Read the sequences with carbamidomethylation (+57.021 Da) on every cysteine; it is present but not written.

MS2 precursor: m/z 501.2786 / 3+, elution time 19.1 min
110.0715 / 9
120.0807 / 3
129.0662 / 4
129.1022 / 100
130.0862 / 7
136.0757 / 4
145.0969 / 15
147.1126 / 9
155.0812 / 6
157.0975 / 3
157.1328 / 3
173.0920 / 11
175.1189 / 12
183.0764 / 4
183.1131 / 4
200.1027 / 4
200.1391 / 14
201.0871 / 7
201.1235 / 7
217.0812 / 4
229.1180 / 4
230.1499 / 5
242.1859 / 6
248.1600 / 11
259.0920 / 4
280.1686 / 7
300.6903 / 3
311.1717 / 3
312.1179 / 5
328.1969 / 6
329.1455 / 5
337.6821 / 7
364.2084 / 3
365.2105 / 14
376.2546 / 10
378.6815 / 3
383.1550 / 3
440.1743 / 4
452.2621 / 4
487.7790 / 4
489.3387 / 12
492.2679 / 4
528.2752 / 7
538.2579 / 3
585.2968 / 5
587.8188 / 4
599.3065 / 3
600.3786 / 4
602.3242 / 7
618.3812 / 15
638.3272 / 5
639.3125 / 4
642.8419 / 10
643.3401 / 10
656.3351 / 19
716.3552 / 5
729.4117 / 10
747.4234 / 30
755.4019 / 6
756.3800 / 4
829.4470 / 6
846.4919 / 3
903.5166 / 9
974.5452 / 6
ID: AKQAEAGVEELKTK 99%
Mods: none
Chemical formula: C64H112N18O23
Monoisotopic mass: 1500.8148 Da
Backbone bonds with an ion: 11 of 13
Measured neutral mass: 1500.814 Da
Identified fragments: y1-H2O 129.10 | y6 747.42 | b7 656.34 | y5 618.38 | y6-H2O(2+) 365.21 | b2 200.14 | y4 489.34 | y2 248.16 | int(AE-CO) 173.09 | y3 376.25 | y12-NH3(2+) 643.34 | y6-H2O 729.41 | y12-H2O(2+) 642.84 | y8 903.52 | y1 147.11 | int(AE) 201.09 | int(VE-CO) 201.12 | y1-NH3 130.09 | b5 528.28 | b3 328.20 | int(LK) 242.19 | y9 974.55 | b8 755.40 | b7-H2O 638.33 | y2-H2O 230.15 | int(QAE) 329.15 | y9(2+) 487.78 | int(VE) 229.12 | int(EE) 259.09 | int(QA) 200.10 | b2-NH3 183.11 | int(AE-H2O) 183.08 | b7-NH3 639.31 | int(AG) 129.07 | y11(2+) 587.82 | y8(2+) 452.26 | int(GV) 157.10 | y7 846.49 | b3-NH3 311.17 | y5-H2O(2+) 300.69

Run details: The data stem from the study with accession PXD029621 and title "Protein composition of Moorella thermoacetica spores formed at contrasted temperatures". This one is from Moorella thermoacetica ATCC 39073. The sample: strain: ATCC 39073; material: spores; treatment: sporulation at 55 °C; medium: meat liver agar; extract: total spore protein extract. The proteins had been digested by trypsin. The instrument in this experiment was Exactive Plus; ions were fragmented by HCD.